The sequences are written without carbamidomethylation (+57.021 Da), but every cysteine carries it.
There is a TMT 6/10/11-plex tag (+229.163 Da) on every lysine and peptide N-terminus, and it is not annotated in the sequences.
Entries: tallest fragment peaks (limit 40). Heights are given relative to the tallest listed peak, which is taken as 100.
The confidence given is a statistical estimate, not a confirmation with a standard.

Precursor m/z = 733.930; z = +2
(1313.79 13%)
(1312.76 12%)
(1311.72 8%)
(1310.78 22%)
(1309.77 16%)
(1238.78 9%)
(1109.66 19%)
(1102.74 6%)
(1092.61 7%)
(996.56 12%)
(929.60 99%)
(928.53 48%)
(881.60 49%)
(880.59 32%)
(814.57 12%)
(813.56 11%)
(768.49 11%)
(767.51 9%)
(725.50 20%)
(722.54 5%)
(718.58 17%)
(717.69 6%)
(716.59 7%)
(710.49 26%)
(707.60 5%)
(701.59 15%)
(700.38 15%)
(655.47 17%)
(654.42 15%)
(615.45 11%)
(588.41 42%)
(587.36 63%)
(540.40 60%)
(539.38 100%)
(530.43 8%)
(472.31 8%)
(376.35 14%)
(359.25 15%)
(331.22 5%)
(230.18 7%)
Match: ELDLIDYK (99%)
Mods: only the fixed ones
Intensity explained: 38%
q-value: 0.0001
From protein: Transcription factor E2F7 (E2F7, Q96AV8)
Order taken from the database: none
Fragment annotation: a1 (331.22), b1 (359.25), y1 (376.35), b2 (472.31), y2 (539.38), b3 (587.36), y3 (654.42), b4 (700.38), y4 (767.51), b5 (813.56), y5 (880.59), b6 (928.53)

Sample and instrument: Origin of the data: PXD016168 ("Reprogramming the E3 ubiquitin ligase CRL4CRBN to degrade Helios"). In terms of species, the sample is from Homo sapiens. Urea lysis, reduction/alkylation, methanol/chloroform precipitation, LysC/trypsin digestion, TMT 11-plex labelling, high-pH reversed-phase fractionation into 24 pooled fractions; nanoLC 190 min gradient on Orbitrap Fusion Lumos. Experimental condition: run type: fraction series; strain: Jurkat; material: cells; health: T-cell acute lymphoblastic leukemia cell line; time: 4 hours; tmt channels: vehicle (DMSO) x3, ALV1 1 µM, ALV2 1 µM; fraction: 11. Digestion was done with trypsin. Note that the data were acquired on Orbitrap Fusion Lumos with CID fragmentation. Fragment masses are of low resolution, good to about 0.5 m/z.